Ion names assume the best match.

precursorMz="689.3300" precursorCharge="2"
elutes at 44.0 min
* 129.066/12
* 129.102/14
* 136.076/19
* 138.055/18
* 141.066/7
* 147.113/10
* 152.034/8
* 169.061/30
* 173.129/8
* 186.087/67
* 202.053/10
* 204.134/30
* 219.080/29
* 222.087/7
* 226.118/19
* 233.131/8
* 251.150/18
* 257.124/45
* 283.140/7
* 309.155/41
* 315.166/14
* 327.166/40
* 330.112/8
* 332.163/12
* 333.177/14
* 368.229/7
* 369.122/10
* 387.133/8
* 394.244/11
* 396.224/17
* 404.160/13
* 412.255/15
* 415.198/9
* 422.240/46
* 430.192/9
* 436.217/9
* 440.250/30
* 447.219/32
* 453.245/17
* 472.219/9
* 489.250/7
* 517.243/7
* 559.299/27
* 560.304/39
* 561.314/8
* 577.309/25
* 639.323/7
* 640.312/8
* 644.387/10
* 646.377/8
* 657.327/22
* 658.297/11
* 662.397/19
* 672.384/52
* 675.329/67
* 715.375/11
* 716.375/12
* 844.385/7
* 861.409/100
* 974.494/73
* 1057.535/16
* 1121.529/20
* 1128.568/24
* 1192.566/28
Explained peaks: y1 +K 147.11; y2 +G 204.13; y3 +E 333.18; y4 +N 447.22; y5 +L 560.30; y6 +D 675.33; y7 +W 861.41; y8 +L 974.49; y9 +M[Oxidation] 1121.53; y10 +A 1192.57; b2 +GQ 186.09; b3 +A 257.12; b4 +M[Oxidation] 404.16; b5 +L 517.24; y1-H2O 129.10; y3-H2O 315.17; y4-NH3 430.19; y6-H2O 657.33; y7-NH3 844.39; y9-CH4SO 1057.54; y10-CH4SO 1128.57; b2-NH3 169.06; b4-NH3 387.13; b5-CH4SO 453.25; b6-CH4SO 639.32; a5 489.25; int AM[Oxidation] 219.08; int AM[Oxidation]L 332.16; int LWD 415.20
Peptide matches: {"GQAM[Oxidation]LWDLNEGK": "99%"}
Modified residues: oxidation on M4
Chemical formula: C59H92N16O20S
Matched intensity: 57%
Bond coverage: 10 of 11
From protein: Small ribosomal subunit protein RACK1 (RACK1, P63244)
Order taken from the database: G1-Q2

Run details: Sample origin: Homo sapiens. Fragmentation technique: HCD.